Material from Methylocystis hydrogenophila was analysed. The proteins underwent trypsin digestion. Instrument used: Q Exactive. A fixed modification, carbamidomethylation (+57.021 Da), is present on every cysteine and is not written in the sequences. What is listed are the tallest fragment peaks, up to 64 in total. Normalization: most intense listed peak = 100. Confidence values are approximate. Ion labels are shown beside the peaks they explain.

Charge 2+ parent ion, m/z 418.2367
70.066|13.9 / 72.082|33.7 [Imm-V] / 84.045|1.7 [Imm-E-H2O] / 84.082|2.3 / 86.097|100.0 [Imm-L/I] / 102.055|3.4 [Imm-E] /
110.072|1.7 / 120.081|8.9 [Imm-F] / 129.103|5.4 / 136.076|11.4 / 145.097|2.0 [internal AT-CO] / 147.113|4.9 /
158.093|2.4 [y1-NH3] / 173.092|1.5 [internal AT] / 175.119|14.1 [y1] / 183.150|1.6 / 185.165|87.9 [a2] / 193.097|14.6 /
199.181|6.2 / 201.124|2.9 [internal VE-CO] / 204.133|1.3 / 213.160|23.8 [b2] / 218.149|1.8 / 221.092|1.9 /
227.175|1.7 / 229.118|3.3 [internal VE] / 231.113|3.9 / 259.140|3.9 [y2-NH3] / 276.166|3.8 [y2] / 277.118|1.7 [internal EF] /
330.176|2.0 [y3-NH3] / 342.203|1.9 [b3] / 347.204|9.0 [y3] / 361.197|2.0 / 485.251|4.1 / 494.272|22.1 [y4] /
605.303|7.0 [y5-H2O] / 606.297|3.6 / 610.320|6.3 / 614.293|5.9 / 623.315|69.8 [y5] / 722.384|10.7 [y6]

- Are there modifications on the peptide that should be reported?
  No, nothing to report.

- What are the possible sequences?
  LVEFATR (confidence 99%)

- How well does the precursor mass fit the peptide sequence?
  The expected m/z is 418.2373, making the error -1.3 ppm.

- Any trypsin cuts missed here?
  Count: 0.

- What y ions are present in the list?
  y1, y2, y3, y4, y5 and y6.